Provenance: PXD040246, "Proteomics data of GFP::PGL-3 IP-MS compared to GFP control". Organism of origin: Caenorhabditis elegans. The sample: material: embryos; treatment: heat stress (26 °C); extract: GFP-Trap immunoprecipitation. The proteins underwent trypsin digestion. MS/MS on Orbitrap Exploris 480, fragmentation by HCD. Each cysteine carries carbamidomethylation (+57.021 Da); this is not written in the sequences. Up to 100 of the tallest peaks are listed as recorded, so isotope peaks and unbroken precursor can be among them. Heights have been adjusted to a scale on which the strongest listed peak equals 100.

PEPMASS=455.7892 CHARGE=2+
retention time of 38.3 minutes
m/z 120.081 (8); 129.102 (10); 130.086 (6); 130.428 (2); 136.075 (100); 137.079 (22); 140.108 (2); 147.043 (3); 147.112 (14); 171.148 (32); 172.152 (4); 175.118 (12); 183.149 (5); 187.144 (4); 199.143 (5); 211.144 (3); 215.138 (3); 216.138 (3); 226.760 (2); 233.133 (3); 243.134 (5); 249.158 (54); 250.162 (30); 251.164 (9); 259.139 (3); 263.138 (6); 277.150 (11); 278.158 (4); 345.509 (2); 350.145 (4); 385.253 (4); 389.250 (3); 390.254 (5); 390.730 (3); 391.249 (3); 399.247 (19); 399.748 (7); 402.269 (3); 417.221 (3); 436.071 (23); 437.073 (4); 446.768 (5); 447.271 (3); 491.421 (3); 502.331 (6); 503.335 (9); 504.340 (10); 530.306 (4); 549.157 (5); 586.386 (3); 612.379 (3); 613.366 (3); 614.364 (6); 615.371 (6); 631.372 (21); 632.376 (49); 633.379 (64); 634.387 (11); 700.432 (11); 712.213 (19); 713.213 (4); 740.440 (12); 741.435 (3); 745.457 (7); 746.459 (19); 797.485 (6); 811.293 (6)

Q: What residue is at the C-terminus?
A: Lysine [K].

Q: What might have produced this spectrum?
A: LPNAIAALK [0.98]

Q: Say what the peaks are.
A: 399.247 y8^2; 746.459 b8-H2O; 147.112 y1; 700.432 y7; 129.102 y1-H2O; 399.748 y8^2 iso1; 797.485 y8; 130.086 y1-NH3; 183.149 a2; 390.730 y8-NH3^2; 211.144 b2; 586.386 y6; 402.269 y4

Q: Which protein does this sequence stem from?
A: Mitotic chromosome and X-chromosome-associated protein mix-1 (mix-1, Q09591), residues 869 to 877.